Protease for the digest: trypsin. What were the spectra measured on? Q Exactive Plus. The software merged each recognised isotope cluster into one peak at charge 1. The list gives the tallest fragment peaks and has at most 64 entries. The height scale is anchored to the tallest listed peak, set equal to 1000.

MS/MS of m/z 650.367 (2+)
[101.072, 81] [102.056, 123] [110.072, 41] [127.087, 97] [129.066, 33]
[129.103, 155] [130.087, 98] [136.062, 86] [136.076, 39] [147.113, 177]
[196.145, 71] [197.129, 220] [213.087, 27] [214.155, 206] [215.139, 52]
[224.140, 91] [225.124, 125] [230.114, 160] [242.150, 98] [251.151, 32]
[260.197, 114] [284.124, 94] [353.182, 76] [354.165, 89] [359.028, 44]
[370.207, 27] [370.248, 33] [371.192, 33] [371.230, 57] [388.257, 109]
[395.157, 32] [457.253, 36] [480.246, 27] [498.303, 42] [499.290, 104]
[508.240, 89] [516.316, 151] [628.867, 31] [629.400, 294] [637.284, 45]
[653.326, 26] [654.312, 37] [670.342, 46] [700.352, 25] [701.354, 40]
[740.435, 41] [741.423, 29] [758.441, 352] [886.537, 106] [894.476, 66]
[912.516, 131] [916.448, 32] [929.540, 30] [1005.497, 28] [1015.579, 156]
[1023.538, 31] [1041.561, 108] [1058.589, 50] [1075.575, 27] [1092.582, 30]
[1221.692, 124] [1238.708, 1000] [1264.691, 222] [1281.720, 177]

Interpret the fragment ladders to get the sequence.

Precursor m/z = 650.367, charge = 2+, neutral mass = 1298.719 Da.

y ions, from the C-terminus, starting at water plus a proton (19.018):
y1 147.113: +128.095 = K
y2 260.197: +113.084 = L/I
y3 388.257: +128.060 = Q
y4 516.316: +128.059 = Q
y5 629.400: +113.084 = L/I
y6 758.441: +129.041 = E
y7 929.540: +171.099 = K(+43.01)
y8 1058.589: +129.049 = E
Spacing between the final y ion and MH+: 241.14 = perhaps L/I + Q (order unknown)

The b ladder begins at 1.007 (a proton) and is read from the N-terminus:
b2 242.150: +241.143 = perhaps L/I + Q (order unknown)
b3 371.192: +129.042 = E

These steps get as far as [gap 241.143]EK(+43.01)ELQQLK, leaving the gaps open. Mass does not tell L from I, so L stands for either.

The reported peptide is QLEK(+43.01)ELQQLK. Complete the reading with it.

QL weighs 241.143, for the gap of 241.143.
Peptide mass: 1298.719 Da (calculated).

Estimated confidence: probable
Assignments: 101.072 is a1; 102.056 is E immonium; 129.103 is y1-H2O; 130.087 is y1-NH3; 147.113 is y1; 214.155 is a2; 224.140 is b2-H2O; 225.124 is b2-NH3; 242.150 is b2; 260.197 is y2; 353.182 is b3-H2O; 354.165 is b3-NH3; 370.207 is internal LQQ; 370.248 is y3-H2O; 371.192 is b3; 371.230 is y3-NH3; 388.257 is y3; 498.303 is y4-H2O; 499.290 is y4-NH3; 516.316 is y4; 629.400 is y5; 653.326 is b5-H2O; 654.312 is b5-NH3; 740.435 is y6-H2O; 758.441 is y6; 894.476 is b7-H2O; 912.516 is y7-NH3; 929.540 is y7; 1041.561 is y8-NH3; 1058.589 is y8